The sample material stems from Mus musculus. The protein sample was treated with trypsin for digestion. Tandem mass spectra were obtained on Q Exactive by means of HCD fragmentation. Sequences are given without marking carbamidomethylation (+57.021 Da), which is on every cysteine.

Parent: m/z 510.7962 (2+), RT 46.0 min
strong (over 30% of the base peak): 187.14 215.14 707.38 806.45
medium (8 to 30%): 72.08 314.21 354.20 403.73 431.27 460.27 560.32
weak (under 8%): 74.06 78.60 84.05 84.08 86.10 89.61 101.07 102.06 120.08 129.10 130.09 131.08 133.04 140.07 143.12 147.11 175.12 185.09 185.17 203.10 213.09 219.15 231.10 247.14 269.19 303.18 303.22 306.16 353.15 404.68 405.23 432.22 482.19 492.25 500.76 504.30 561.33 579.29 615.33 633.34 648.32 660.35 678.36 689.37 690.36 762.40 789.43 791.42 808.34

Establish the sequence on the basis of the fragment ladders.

Precursor (2+) at m/z 510.7962: neutral mass 1019.578 Da.

y series (read from the C-terminus; start 19.018, water plus a proton):
y1 147.11: +128.09 = K
y2 303.22: +156.11 = R
y3 431.27: +128.05 = Q
y4 560.32: +129.05 = E
y5 707.38: +147.06 = F
y6 806.45: +99.07 = V
Remaining mass between the last y ion and MH+: 214.14 = possibly L/I + T (order not shown)

b series, read from the N-terminus, starting from a proton (1.007):
b2 215.14: +214.13 = possibly L/I + T (order not shown)
b3 314.21: +99.07 = V

From these steps alone: [214.13 Da]VFEQRK.

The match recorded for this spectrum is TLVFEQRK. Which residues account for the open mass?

214.13 Da is TL, whose residues add up to 214.132.
The whole peptide comes to 1019.576 Da, against 1019.578 measured.

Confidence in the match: almost certain
Fragment ions: 72.08 imm. V | 74.06 a1 | 84.05 imm. E-H2O | 84.08 imm. K-NH3 | 86.10 imm. L/I | 101.07 imm. Q | 102.06 imm. E | 120.08 imm. F | 129.10 y1-H2O | 130.09 y1-NH3 | 147.11 y1 | 187.14 a2 | 215.14 b2 | 219.15 internal-VF-CO | 247.14 internal-VF | 303.22 y2 | 314.21 b3 | 354.20 y5 2+ | 403.73 y6 2+ | 431.27 y3 | 460.27 y7 2+ | 560.32 y4 | 689.37 y5-H2O | 690.36 y5-NH3 | 707.38 y5 | 789.43 y6-NH3 | 806.45 y6